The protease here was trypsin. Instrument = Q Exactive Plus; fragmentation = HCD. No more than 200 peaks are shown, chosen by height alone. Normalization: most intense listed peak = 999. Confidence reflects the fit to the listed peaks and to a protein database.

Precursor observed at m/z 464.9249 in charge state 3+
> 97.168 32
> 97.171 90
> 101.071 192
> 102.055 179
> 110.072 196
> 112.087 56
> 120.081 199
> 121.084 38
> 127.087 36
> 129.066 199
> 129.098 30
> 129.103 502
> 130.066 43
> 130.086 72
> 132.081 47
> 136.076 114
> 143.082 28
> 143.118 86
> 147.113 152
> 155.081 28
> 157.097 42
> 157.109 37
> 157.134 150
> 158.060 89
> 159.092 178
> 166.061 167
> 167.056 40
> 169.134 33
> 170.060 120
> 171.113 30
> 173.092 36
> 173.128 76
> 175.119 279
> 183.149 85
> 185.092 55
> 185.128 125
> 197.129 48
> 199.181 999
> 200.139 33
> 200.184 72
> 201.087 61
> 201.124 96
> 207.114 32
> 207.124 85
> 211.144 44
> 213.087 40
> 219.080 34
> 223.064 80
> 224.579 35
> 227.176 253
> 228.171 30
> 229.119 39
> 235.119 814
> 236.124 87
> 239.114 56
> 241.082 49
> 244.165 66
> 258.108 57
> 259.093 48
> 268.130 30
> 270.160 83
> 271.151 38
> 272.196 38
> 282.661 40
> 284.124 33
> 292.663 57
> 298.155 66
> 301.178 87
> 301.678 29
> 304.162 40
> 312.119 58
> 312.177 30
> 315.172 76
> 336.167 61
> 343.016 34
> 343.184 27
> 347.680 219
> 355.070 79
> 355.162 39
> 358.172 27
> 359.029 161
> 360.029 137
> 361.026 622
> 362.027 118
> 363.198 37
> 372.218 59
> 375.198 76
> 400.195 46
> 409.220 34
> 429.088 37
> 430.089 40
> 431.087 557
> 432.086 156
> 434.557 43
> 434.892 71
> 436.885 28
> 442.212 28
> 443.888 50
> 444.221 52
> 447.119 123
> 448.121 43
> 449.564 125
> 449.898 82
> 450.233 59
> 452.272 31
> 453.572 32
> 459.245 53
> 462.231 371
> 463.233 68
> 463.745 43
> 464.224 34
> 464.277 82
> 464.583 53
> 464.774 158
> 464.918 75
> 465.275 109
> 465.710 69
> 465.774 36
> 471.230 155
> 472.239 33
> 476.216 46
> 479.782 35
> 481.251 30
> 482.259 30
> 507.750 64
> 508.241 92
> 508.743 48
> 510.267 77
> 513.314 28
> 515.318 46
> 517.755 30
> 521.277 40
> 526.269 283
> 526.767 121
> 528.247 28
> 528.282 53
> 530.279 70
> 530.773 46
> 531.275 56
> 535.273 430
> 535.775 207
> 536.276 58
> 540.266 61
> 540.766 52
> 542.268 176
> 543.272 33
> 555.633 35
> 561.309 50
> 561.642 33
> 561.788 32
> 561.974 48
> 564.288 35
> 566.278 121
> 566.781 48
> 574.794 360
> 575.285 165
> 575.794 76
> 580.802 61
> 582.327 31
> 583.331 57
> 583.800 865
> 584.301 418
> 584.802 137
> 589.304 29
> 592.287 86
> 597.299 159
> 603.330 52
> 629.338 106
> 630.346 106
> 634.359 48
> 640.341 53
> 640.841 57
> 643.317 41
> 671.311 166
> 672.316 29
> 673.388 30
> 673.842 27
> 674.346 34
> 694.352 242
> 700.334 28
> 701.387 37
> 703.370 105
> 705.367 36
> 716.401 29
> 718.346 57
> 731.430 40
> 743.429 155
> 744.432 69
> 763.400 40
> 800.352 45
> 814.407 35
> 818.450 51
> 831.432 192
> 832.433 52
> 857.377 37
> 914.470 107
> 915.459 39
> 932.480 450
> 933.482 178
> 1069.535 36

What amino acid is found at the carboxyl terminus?
Arginine, symbol R.

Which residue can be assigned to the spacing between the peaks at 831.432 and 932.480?
The step is 101.048; threonine (T) has residue mass 101.048 and matches it.

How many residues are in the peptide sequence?
Number of residues: 12.

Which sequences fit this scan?
1) ILPHTQQLSAER, high

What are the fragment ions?
175.12,y1
304.16,y2
375.20,y3
462.23,y4
703.37,y6
831.43,y7
932.48,y8
1069.54,y9
535.27,y9^2
583.80,y10^2
640.34,y11^2
227.18,b2
818.45,b7
157.11,y1-18
358.17,y3-17
444.22,y4-18
343.18,y6-18^2
814.41,y7-17
914.47,y8-18
915.46,y8-17
526.27,y9-18^2
574.79,y10-18^2
575.29,y10-17^2
199.18,a2
459.25,parent-17^3
336.17,int PHT
464.22,int PHTQ
592.29,int PHTQQ
705.37,int PHTQQL
101.07,immonium Q
102.06,immonium E
110.07,immonium H
112.09,immonium R-17
200.18,a2 13C
463.23,y4 13C
526.77,y9-18^2 13C
535.78,y9^2 13C
536.28,y9^2 13C2
584.30,y10^2 13C
584.80,y10^2 13C2
640.84,y11^2 13C
832.43,y7 13C
933.48,y8 13C
Another precursor seems to contribute: KVPSTSTPSFSTR (3+, m/z 465.58): b2 228.17, y3 363.20, y4 510.27, y5 597.30, y6 694.35, b7 701.39